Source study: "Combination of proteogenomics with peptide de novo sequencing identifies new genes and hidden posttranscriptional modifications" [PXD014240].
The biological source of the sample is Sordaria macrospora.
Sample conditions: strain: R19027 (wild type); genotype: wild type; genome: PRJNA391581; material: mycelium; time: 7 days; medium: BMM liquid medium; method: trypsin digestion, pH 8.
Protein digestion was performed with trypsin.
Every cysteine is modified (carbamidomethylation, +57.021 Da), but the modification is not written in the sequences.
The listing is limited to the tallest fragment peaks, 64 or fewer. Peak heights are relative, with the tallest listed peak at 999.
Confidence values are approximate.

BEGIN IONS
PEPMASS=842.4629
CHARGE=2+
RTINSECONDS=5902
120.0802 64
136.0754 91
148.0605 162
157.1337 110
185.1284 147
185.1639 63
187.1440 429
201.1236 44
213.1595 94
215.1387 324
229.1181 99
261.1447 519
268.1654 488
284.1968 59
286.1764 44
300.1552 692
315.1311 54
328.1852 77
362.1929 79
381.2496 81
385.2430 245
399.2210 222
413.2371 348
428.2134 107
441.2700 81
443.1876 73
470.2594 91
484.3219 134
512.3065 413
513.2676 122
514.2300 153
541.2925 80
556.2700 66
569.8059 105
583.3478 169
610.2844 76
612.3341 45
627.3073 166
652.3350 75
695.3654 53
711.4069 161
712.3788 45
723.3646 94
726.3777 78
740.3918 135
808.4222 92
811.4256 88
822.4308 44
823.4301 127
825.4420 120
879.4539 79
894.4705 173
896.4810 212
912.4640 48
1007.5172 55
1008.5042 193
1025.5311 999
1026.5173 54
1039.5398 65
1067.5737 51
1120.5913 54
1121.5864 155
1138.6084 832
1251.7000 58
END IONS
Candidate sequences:
1. LADLVAQNAEILATIE | almost certain, 99%
Modifications: none | Precursor mass error: +1.3 ppm | Intensity explained: 76% | Bonds covered: 14 of 15 | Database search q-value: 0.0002 | Source protein: aldehyde dehydrogenase (NAD(+)) (SMACR_06449, A0A8S8ZH80) | Species: Sordaria macrospora | Neutral mass: 1682.911 Da
Peak assignments: 148.0605 -> y1; 157.1337 -> a2; 185.1284 -> b2; 185.1639 -> int. LV-CO; 187.1440 -> int. TI-CO; 201.1236 -> int. DL-CO; 213.1595 -> int. LV; 215.1387 -> int. TI; 229.1181 -> int. DL; 261.1447 -> y2; 268.1654 -> int. LAT-H2O; 284.1968 -> int. LVA; 286.1764 -> int. LAT; 300.1552 -> b3; 315.1311 -> int. NAE; 328.1852 -> int. DLV; 362.1929 -> y3; 385.2430 -> a4; 399.2210 -> int. ADLV; 413.2371 -> b4; 428.2134 -> int. NAEI; 443.1876 -> int. QNAE; 512.3065 -> b5; 583.3478 -> b6; 711.4069 -> b7; 808.4222 -> b8-NH3; 825.4420 -> b8; 879.4539 -> b9-NH3; 896.4810 -> b9; 1007.5172 -> b10-H2O; 1008.5042 -> b10-NH3; 1025.5311 -> b10; 1120.5913 -> b11-H2O; 1121.5864 -> b11-NH3; 1138.6084 -> b11; 1251.7000 -> b12